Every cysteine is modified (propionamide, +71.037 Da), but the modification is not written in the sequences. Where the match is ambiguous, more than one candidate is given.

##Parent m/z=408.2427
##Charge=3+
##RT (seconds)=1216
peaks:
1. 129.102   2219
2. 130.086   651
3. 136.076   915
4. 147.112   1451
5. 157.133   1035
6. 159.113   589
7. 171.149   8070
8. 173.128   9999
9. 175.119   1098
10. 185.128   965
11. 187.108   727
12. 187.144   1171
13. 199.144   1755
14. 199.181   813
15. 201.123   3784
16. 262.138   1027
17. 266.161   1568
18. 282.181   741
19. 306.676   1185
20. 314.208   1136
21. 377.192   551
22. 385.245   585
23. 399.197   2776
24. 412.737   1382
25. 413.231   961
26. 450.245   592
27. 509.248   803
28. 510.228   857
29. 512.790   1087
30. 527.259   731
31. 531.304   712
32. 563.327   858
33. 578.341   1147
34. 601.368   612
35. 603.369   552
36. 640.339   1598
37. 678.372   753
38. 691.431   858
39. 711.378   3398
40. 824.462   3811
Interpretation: VVSILAIQHKD (99%)
Mods: none | Formula: C55H95N15O16 | Theoretical neutral mass: 1221.7081 Da | Mass error: -1.5 ppm | Intensity explained: 74% | Cleavages seen: 7 of 10 | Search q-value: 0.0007 | Residues the ladder does not order: S3-I4, K10-D11
Fragment annotation: 262.138 is y2, 399.197 is y3, 527.259 is y4, 640.339 is y5, 711.378 is y6, 824.462 is y7, 412.737 is y7 2+, 512.790 is y9 2+, 199.144 is b2, 509.248 is y4-H2O, 510.228 is y4-NH3, 171.149 is a2, 157.133 is internal LA-CO, 159.113 is internal VS-CO, 173.128 is internal SI-CO, 185.128 is internal LA, 187.108 is internal VS, 201.123 is internal SI, 266.161 is internal HK, 314.208 is internal SIL, 385.245 is internal SILA, 450.245 is internal AIQH

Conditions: Cleaved with trypsin. Acquisition: HCD on Orbitrap Exploris 240.